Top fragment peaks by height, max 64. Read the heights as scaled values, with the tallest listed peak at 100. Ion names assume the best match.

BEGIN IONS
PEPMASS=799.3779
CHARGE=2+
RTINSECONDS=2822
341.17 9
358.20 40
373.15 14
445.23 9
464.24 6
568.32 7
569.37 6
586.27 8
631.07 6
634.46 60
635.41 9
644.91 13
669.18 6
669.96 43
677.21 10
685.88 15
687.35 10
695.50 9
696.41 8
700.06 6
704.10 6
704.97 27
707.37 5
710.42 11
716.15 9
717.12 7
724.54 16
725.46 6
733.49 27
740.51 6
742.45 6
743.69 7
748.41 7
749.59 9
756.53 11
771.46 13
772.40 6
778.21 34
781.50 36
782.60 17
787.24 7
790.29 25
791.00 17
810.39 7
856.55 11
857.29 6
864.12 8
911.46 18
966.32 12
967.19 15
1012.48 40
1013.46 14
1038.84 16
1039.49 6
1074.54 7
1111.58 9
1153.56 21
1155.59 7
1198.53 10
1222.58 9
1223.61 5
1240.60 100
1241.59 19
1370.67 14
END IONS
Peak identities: 358.20 (y4) | 445.23 (y5 +S) | 695.50 (y7 +HI) | 810.39 (y8 +D) | 911.46 (y9 +T) | 1012.48 (y10 +T) | 1111.58 (y11 +V) | 1198.53 (y12 +S) | 1370.67 (y14 +GD) | 685.88 (y14²⁺) | 742.45 (y15²⁺ +L) | 586.27 (b6) | 687.35 (b7 +T) | 1153.56 (b11) | 1240.60 (b12 +S) | 704.97 (b14²⁺ +PA) | 341.17 (y4-NH3) | 568.32 (b6-H2O) | 771.46 (b8-NH3) | 1222.58 (b12-H2O) | 733.49 (b15²⁺ or y15-H2O²⁺) | 790.29 (p-H2O²⁺) | 772.40 (b8-NH3+i) | 1013.46 (y10+i) | 1241.59 (b12+i)
Interpretation: NLGDSVTTDHISPAGN
P(correct): 0.99
Elemental formula: C65H104N20O27; Theoretical neutral mass: 1596.7380 Da; Precursor mass error: +2.0 ppm; Share of listed intensity explained: 49%; Cleavages seen: 11 of 15; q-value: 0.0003; Protein: Cytoplasmic aconitate hydratase (ACO1, P21399); Taxon: Homo sapiens; Residues whose order the peaks leave open: G3-D4, H10-I11, P13-A14, G15-N16

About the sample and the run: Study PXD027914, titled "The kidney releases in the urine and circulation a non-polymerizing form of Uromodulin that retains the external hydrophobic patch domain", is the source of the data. Sample species: Homo sapiens. The enzyme used for digestion was chymotrypsin. Acquired with CID fragmentation. Fragments were measured at unit resolution, so match them within 0.5 m/z.